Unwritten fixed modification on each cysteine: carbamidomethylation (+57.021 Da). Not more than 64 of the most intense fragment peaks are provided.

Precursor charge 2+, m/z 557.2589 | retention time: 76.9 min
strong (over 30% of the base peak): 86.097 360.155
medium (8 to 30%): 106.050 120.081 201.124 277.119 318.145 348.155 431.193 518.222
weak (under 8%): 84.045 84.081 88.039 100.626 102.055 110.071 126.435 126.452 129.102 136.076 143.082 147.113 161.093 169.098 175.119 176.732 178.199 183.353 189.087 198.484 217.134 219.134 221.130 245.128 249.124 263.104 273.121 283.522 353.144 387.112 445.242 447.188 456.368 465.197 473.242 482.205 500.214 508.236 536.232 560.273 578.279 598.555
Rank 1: STFEAPFDIS
Estimated probability: 99%
Close rivals: nothing close
PTMs: none
Molecular formula: C51H72N10O18
Monoisotopic mass: 1112.5026 Da
Error: +0.6 ppm
Share of listed intensity explained: 86%
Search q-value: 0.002
Precursor neutral mass: 1112.503 Da
Cleavage: one end was not made by the enzyme
Residues whose order the peaks leave open: S1-T2, F3-E4, P6-D8
Identified fragments: y1 106.050 | y2 219.134 | y5 578.279 | b2 189.087 | b4 465.197 | b5 536.232 | y1-H2O 88.039 | y2-H2O 201.124 | y5-H2O 560.273 | b3-H2O 318.145 | b4-H2O 447.188 | b5-H2O 518.222 | a2 161.093 | a5 508.236 | AP internal 169.098 | PF-CO internal 217.134 | TF-CO internal 221.130 | PF internal 245.128 | TF internal 249.124 | FD internal 263.104 | FE internal 277.119 | FEA internal 348.155 | PFD internal 360.155 | APFD internal 431.193 | PFDI internal 473.242 | imm(E-H2O) 84.045 | imm(L/I) 86.097 | imm(E) 102.055 | imm(F) 120.081

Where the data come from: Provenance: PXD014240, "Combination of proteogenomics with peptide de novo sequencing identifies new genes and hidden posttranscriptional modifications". Sample organism: Sordaria macrospora. Experimental condition: strain: R19027 (wild type); genotype: wild type; genome: PRJNA391581; material: mycelium; time: 7 days; medium: BMM liquid medium; method: trypsin digestion, pH 8. The protease here was trypsin.